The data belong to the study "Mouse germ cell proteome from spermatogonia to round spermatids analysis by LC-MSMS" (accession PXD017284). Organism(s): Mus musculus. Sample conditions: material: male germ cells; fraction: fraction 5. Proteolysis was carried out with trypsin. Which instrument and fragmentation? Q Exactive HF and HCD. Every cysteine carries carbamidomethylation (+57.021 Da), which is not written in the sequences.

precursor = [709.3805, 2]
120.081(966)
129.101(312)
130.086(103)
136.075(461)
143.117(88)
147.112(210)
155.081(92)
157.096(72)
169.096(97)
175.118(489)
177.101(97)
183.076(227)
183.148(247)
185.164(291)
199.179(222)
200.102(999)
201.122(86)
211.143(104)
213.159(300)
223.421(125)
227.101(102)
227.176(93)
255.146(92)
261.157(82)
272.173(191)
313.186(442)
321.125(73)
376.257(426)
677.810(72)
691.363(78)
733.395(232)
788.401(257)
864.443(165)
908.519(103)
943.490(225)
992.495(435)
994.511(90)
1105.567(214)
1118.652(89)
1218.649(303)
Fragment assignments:
175.118: y1
733.395: y6
864.443: y7
992.495: y8
1105.567: y9
1218.649: y10
200.102: b2
313.186: b3
183.076: b2-NH3
Peptide call: AQLIQMSWATLR (prob. 99%)
Modifications: none | Molecular formula: C63H104N18O17S | Calculated monoisotopic mass: 1416.7548 Da | Precursor error: -5.9 ppm | Explained intensity: 37% | Bond coverage: 6 of 11 | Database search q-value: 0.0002 | Protein: Ras-associating and dilute domain-containing protein (Radil, Q69Z89) | Protein positions: 737-748 | Stretches of unproven order: A1-Q2, S7-L11